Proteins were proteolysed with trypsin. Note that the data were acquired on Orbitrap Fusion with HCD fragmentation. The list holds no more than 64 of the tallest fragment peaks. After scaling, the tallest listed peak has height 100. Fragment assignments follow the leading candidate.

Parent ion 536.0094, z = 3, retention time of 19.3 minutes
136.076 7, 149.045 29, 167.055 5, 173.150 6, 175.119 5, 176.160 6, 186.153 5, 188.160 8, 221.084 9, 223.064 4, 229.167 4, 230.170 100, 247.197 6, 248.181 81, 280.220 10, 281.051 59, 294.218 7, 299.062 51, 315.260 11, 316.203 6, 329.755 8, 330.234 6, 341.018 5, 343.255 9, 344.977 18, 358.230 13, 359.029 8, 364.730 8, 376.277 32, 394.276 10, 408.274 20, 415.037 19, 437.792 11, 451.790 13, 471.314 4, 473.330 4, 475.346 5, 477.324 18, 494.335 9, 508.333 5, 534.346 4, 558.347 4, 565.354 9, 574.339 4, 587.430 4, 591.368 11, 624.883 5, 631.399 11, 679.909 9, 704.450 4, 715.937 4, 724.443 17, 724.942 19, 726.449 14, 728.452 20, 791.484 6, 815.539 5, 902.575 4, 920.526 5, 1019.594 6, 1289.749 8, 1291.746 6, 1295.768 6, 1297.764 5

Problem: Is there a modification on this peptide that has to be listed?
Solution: Yes, modified as follows: a TMT 6/10/11-plex tag on the N-terminus, a TMT 6/10/11-plex tag on K1 and a TMT 6/10/11-plex tag on K8.

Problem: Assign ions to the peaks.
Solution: y1 +K[+229.1629] 376.28, y2 +T 477.32, y3 +N 591.37, y4 +L 704.45, y5 +S 791.48, y6 +E 920.53, y7 +V 1019.59, b1 +[+229.1629]-K[+229.1629] 587.43, b1++ 294.22, b3 +VE 815.54, b3++ 408.27, b4 +S 902.58, b4++ 451.79, b5++ +L 508.33, b6++ +N 565.35, y3-NH3 574.34, tag ion 230.17

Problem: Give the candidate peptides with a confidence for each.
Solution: [+229.1629]-K[+229.1629]VESLNTK[+229.1629]
Estimated confidence: 99%

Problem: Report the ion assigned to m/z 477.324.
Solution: The identity of the m/z 477.324 peak is y2: the last 2 residues (TK), charge 1+.

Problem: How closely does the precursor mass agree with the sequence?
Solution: The theoretical m/z is 536.0096, which gives an error of -0.4 ppm.

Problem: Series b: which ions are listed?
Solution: b1, b3, b4, b5 and b6.

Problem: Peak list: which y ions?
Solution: y1, y2, y3, y4, y5, y6 and y7.